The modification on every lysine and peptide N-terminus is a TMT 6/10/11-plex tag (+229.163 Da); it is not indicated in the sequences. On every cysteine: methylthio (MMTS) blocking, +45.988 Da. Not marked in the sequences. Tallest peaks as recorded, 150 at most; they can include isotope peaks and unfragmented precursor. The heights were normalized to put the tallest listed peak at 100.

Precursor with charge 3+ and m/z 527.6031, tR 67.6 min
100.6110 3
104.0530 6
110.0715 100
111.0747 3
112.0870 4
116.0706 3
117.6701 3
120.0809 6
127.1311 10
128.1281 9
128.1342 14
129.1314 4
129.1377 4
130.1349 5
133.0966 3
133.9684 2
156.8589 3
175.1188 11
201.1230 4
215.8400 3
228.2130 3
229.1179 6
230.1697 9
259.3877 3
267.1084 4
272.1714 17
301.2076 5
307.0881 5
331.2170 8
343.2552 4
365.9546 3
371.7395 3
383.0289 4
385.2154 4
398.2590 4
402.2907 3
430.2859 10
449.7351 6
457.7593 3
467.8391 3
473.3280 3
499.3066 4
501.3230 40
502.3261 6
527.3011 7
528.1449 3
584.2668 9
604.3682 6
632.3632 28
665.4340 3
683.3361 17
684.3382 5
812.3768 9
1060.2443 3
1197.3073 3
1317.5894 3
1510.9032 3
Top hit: TVAMHEVFLCR, 0.99
Modified residues: only the fixed ones | Molecular formula: C66[13C]4H114N17[15N]O17S3 | Theoretical neutral mass: 1579.7876 Da | Precursor error: -0.1 ppm | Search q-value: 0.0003 | Protein: Sorting nexin (SNX6, U3KMD1) | Protein's organism: Oryctolagus cuniculus | Precursor neutral mass: 1579.787 Da
Identified fragments:
- imm. M, 104.05
- imm. H, 110.07
- imm. H 13C, 111.07
- imm. R-NH3, 112.09
- imm. F, 120.08
- reporter, 127.13
- reporter, 128.13
- reporter, 128.13
- reporter, 129.13
- reporter, 129.14
- reporter, 130.13
- y1, 175.12
- internal EV-CO, 201.12
- internal EV, 229.12
- intact tag, 230.17
- internal HE, 267.11
- y2-NH3, 307.09
- b1, 331.22
- b5^2, 385.22
- a2, 402.29
- b2, 430.29
- b6^2, 449.74
- a3, 473.33
- b3, 501.32
- b3 13C, 502.33
- y4, 584.27
- a4, 604.37
- b4, 632.36
- y5, 683.34
- y5 13C, 684.34
- y6, 812.38

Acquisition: Biological source: Oryctolagus cuniculus. LV myocardium lysed in SDC/urea, TCEP/MMTS, acetone precipitation, Lys-C/trypsin digestion, TMT 10-plex labelling and pooling, high-pH reversed-phase fractionation, microflow (HALO C18, 1 mm) or nanoflow LC on Q Exactive Plus, positive mode MS2. The sample: strain: New Zealand White; material: left ventricular myocardium; tmt channels: daunorubicin-treated and saline control, 3 animals each. The peptides result from digestion with trypsin. Fragmentation used: HCD.